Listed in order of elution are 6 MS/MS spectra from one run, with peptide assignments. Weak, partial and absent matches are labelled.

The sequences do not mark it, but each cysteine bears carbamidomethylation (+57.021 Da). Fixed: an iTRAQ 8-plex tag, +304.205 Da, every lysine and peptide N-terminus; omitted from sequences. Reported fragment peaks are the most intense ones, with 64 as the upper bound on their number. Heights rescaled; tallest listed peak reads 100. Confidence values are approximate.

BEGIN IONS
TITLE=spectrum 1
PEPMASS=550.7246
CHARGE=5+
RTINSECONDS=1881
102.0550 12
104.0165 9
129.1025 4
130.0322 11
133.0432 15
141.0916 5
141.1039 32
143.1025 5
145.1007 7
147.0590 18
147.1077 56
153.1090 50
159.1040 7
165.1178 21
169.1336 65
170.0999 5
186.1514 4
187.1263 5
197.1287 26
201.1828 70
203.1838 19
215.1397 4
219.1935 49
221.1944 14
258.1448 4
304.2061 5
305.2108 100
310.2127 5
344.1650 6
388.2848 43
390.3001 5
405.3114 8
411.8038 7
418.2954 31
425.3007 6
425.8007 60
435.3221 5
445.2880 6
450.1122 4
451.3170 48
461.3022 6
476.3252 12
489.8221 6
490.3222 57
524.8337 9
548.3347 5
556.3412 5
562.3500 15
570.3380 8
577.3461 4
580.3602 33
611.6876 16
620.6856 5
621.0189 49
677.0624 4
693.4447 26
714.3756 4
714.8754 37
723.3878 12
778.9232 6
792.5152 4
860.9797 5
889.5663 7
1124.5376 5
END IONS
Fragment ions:
305.2108,intact tag
425.8007,b2++
490.3222,b3++
451.3170,y1
580.3602,y2
418.2954,b1
693.4447,y3
562.3500,y2-H2O
133.0432,imm. C(cam)
102.0550,imm. E
570.3380,b4++
390.3001,a1
450.1122,int(ECC)
Candidate: LKECCDKPLLEK (prob. 99%)

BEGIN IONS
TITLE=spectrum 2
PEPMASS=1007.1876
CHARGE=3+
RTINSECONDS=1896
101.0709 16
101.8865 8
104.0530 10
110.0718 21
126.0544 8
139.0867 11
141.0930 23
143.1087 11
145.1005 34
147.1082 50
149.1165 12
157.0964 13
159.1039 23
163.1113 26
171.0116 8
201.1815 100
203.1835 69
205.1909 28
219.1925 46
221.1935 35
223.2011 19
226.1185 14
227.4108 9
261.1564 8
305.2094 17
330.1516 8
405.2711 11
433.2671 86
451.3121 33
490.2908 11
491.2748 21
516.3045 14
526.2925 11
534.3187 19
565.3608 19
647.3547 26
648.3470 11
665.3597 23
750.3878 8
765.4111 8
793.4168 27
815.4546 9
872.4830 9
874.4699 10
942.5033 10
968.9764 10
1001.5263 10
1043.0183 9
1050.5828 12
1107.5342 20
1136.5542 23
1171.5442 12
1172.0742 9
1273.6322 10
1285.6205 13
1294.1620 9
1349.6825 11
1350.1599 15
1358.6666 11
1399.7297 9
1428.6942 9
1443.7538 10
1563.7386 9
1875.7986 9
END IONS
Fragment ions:
433.2671,b1
451.3121,y1
793.4168,b4
647.3547,b3-H2O
665.3597,b3
1136.5542,b7
110.0718,imm. H
1107.5342,b16++
565.3608,y2
534.3187,b2
101.0709,imm. Q
516.3045,b2-H2O
1285.6205,y19-NH3++
1171.5442,b17++
405.2711,a1
874.4699,b5-H2O
942.5033,y13++
1273.6322,b8
104.0530,imm. M
1001.5263,parent-NH3+++
968.9764,b14-NH3++
1043.0183,b15++
1294.1620,y19++
Candidate: QTMQVDEHPRPQTTMEQLNK (prob. 99%)

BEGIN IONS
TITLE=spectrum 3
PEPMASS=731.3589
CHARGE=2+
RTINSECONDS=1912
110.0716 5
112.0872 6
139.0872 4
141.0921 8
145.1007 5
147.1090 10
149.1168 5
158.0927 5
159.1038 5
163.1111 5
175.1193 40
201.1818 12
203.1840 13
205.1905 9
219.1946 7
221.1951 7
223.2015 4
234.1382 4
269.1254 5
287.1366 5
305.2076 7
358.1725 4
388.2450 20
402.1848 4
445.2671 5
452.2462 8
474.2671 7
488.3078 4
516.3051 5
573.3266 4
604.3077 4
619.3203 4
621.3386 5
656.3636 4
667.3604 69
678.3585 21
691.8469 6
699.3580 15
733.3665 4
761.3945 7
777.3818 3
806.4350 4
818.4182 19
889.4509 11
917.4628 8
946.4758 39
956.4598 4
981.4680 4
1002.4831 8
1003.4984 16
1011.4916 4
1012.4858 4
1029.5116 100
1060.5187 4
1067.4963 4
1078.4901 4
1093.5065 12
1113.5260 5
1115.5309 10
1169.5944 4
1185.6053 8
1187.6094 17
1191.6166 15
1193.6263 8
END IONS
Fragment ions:
175.1193,y1
946.4758,y10-CH4SO
678.3585,y6
818.4182,y8-CH4SO
699.3580,parent-CH4SO++
889.4509,y9-CH4SO
452.2462,b1
761.3945,y7-CH4SO
474.2671,y4
112.0872,imm. R-NH3
287.1366,y2-NH3
158.0927,y1-NH3
621.3386,y5
573.3266,b4-CH4SO
619.3203,b4-H2O
604.3077,y5-NH3
Candidate: M[Oxidation]GAGM[Oxidation]GFGLER (prob. 90%)

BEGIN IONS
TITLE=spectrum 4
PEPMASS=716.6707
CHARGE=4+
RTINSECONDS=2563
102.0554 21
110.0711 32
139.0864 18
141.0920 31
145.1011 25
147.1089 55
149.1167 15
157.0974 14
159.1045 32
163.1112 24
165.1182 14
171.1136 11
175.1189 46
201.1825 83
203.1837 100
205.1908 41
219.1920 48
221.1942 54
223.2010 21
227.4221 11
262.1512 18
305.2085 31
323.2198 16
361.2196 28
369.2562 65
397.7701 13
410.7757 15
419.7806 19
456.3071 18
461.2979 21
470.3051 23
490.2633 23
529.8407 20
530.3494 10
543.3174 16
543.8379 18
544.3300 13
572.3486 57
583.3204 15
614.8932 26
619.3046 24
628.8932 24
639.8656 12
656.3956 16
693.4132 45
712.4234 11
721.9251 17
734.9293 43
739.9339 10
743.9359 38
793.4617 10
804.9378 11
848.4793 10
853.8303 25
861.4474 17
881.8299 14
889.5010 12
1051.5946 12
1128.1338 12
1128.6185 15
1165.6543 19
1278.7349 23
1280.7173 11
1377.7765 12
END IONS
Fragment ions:
369.2562,b1++
572.3486,b5++
175.1189,y1
693.4132,b7++
734.9293,b8-H2O++
743.9359,b8++
305.2085,intact tag
361.2196,y3
628.8932,b6++
619.3046,y5
1278.7349,y8
470.3051,b3++
490.2633,y4
461.2979,b3-H2O++
102.0554,imm. E
419.7806,b2++
1165.6543,y7
262.1512,y2
543.8379,b4++
410.7757,b2-H2O++
583.3204,y7++
639.8656,y8++
1377.7765,y9
1051.5946,y6
889.5010,y13++
171.1136,int(GL)
712.4234,parent-NH3++++
739.9339,y10++
793.4617,b9++
Candidate: KTTFGLETVLNKEEVSR (prob. 99%)

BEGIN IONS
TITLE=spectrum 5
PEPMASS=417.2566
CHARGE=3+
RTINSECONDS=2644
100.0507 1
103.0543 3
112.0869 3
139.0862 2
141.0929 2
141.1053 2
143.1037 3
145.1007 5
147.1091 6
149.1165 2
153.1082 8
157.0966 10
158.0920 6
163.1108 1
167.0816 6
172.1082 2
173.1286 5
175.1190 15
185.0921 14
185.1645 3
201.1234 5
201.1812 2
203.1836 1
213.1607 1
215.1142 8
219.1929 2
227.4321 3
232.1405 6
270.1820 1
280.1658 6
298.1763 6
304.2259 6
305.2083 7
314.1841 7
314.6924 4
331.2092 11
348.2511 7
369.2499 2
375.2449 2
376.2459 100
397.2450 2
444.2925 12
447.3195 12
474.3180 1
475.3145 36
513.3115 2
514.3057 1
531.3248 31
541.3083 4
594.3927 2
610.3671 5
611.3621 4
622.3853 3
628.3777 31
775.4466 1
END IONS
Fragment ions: none made
Candidate: no reliable match

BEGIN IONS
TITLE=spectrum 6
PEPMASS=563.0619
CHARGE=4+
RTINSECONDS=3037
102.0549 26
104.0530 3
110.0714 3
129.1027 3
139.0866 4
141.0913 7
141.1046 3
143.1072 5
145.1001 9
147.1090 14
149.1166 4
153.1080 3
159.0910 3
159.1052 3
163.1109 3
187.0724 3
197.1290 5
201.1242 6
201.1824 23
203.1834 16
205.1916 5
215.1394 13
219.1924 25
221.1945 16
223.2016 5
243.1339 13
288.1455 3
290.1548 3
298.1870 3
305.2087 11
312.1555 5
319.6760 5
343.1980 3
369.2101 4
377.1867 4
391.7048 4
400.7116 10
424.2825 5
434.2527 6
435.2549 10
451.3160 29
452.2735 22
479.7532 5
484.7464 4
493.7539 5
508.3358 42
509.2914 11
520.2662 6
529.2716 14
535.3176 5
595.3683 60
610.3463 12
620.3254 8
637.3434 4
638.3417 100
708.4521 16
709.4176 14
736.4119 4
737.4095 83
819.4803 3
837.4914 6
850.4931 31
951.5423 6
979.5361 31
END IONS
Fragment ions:
451.3160,y1
102.0549,imm. E
452.2735,y5-H2O++
529.2716,b7++
400.7116,b5++
620.3254,b9-H2O++
520.2662,b7-H2O++
493.7539,b6++
391.7048,b5-H2O++
484.7464,b6-H2O++
110.0714,imm. H
159.0910,imm. W
Candidate: VDGHSWALSAIDELK (prob. 90%)
Likely co-fragmented peptide: FGEVLEISGK [z=3] - y2 508.3358, y3 595.3683, b3 638.3417, y4 708.4521, b4 737.4095, b5 850.4931, b6 979.5361

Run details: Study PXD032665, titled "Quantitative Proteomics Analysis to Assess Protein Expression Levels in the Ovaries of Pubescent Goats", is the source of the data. Source species: Capra hircus. Experimental condition: strain: Anhui white goat; material: ovary; itraq mix: prepubertal and pubertal ovaries. Proteins were subjected to digestion with trypsin. Spectrometer: Q Exactive HF.